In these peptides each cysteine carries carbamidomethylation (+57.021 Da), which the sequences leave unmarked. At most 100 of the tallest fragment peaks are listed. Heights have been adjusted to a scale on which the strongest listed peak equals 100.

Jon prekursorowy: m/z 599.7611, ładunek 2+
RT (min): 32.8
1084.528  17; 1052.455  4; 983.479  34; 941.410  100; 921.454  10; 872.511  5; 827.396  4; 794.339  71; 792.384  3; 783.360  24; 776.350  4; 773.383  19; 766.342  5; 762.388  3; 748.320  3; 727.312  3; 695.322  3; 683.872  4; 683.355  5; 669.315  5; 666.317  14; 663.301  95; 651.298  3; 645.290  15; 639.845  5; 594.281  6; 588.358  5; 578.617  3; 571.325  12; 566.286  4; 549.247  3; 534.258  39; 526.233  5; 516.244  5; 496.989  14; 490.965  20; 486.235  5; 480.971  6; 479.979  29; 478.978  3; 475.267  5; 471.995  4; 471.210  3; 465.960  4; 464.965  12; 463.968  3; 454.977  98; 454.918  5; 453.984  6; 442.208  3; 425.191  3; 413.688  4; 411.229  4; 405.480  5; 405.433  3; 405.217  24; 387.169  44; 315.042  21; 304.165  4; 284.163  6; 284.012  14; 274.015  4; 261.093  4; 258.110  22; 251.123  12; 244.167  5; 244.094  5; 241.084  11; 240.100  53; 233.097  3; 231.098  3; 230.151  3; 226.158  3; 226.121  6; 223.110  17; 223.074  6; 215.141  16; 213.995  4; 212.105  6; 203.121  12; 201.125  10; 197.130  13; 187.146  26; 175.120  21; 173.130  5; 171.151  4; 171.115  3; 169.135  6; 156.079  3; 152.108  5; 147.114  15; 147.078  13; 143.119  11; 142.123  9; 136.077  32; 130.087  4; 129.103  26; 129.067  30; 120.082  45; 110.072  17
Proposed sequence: EQFMEETER (very strong, 99%)
Mods: none; Calculated mass: 1197.4972 Da; Error: +8.7 ppm; Bond coverage: 7 of 8; Source protein: T-complex protein 1 subunit eta (CCT7, Q99832); Protein's organism: Homo sapiens
Labelled peaks:
y1 175.120
y2 304.165
y3 405.217
y4 534.258
y5 663.301
y6 794.339
y7 941.410
y7^2 471.210
b2 258.110
y4-H2O 516.244
y5-H2O 645.290
y8-NH3 1052.455
y8-H2O^2 526.233
b2-H2O 240.100
b2-NH3 241.084
b3-H2O 387.169
internal-ET 231.098
internal-ME-CO 233.097
internal-ME 261.093
imm(F) 120.082

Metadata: Sampled organism(s): Homo sapiens. MS/MS fragmentation: HCD.